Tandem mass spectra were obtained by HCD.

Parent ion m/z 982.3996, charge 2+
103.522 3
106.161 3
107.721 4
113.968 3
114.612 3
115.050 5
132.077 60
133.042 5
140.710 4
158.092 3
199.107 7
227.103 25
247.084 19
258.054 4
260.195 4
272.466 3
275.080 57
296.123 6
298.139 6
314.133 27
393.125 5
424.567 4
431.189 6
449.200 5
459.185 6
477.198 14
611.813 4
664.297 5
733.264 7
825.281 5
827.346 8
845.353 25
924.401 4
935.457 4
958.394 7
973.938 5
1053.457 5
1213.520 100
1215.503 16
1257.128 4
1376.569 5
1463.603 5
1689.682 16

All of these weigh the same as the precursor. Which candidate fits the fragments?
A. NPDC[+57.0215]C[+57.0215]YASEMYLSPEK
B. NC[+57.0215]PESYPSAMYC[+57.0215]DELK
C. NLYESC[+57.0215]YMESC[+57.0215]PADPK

The answer is B. Count of matched b and y ions: 0 for A, 10 for B and 0 for C.

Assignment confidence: 99%
Fragment annotation: 133.042 imm(C(cam)) | 199.107 PE-CO internal | 227.103 PE internal | 247.084 a2 | 258.054 b2-NH3 | 260.195 y2 | 275.080 b2 | 296.123 PES-H2O internal | 314.133 PES internal | 477.198 PESY internal | 664.297 y5 | 733.264 b6-H2O | 827.346 y6 | 845.353 y14++ | 958.394 y7 | 1213.520 y10 | 1376.569 y11 | 1463.603 y12 | 1689.682 y14